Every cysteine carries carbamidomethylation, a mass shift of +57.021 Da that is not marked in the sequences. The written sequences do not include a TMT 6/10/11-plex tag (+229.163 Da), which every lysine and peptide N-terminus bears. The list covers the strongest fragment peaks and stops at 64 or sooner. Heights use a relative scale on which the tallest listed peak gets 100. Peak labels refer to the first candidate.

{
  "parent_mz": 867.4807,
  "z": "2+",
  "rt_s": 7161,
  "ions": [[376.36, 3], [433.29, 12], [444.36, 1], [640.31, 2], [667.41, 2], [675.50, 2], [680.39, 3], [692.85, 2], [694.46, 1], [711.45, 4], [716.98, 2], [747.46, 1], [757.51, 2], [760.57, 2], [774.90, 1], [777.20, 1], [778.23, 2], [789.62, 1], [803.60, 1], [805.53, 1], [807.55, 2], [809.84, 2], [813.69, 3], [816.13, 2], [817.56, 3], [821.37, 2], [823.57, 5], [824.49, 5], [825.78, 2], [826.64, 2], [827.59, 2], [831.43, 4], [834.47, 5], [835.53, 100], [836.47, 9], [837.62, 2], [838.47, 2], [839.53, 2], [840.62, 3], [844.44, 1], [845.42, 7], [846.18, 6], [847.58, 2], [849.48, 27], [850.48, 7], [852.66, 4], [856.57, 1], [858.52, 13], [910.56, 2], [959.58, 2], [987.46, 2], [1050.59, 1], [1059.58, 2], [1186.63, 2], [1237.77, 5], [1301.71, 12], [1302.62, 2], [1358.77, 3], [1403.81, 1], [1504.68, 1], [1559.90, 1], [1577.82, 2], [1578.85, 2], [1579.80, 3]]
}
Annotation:
376.36 y(1) +K
433.29 y(2) +G
711.45 y(4) +YD
987.46 y(6) +YI
747.46 b(5)
910.56 b(6) +Y
1186.63 b(8) +IY
1301.71 b(9) +D
1358.77 b(10) +G
858.52 parent-H2O²⁺
1302.62 b(9)+i
Proposed sequence: TLGM[Oxidation]VYIYDGK, very high, 99%
Modified residues: oxidation on M4
Elemental formula: C74[13C]8H130N14[15N]2O22S
Bonds covered: 6 of 10
Source protein: Integrin alpha-V (Itgav, P43406)
Location: 279-289
Measured neutral mass: 1732.947 Da

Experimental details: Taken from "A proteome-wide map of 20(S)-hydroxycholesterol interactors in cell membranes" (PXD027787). Species of origin: Mus musculus. The protease used was trypsin. How were the ions fragmented? By CID. The fragment scans are low resolution (about ±0.5 m/z).